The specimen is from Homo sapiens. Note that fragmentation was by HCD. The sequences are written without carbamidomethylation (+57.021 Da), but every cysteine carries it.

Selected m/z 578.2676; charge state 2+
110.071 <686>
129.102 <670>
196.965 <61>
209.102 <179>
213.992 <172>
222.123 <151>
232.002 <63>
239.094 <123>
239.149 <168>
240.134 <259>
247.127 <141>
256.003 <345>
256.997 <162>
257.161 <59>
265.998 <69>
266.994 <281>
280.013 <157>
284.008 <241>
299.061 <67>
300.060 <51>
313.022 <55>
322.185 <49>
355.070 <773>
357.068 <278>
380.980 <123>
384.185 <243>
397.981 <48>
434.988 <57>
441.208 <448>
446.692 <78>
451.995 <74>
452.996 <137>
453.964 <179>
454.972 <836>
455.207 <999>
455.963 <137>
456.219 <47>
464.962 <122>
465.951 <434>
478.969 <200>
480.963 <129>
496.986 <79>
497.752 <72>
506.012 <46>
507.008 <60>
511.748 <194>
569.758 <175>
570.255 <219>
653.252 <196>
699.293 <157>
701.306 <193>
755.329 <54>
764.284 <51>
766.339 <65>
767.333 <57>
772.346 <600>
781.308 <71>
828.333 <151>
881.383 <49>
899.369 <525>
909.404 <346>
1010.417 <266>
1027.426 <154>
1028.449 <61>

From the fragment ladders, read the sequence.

The 2+ precursor ion, m/z 578.2676, has neutral mass 1154.521 Da.

Here is the y series, read from the C-terminus and starting from water plus a proton (19.018):
y2 247.127: +228.109 = tentatively D + L/I, or E + V, or M + P, order unknown
y3 384.185: +137.058 = H
y 570.255: +186.070 = tentatively W, or A + D, or E + G, order unknown
y 699.293: +129.038 = E
y 828.333: +129.040 = E
y 899.369: +71.036 = A
y 1027.426: +128.057 = Q
Final y -> MH+: 128.10 = K

Reading from the N-terminal end, the b series starts at a proton (1.007):
b2 257.161: +256.154 = tentatively K + Q, order unknown
b 701.306: +444.145 = a gap, not read here
b 772.346: +71.040 = A
b 909.404: +137.058 = H
From the final b ion to the full peptide (MH+, water subtracted): 228.11 = tentatively D + L/I, or E + V, order unknown

b 701.306 plus y 570.255 differs from the neutral mass plus two protons by 115.03 = D

Partial sequence: KQAEEDAH[228.109 Da].

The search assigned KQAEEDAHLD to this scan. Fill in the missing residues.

The gap of 228.109 is LD, calculated 228.111.
Whole peptide: calculated 1154.520 Da, measured 1154.521.

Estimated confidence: 99%
Annotation:
247.127 y2+
384.185 y3+
570.255 y5+
699.293 y6+
828.333 y7+
899.369 y8+
1027.426 y9+
257.161 b2+
701.306 b6+
772.346 b7+
909.404 b8+
455.207 b8++
511.748 b9++
1010.417 y9-NH3+
239.149 b2-H2O+
240.134 b2-NH3+
755.329 b7-NH3+
446.692 b8-NH3++
569.758 p-NH3++
209.102 internal AH
322.185 internal AHL
110.071 H immonium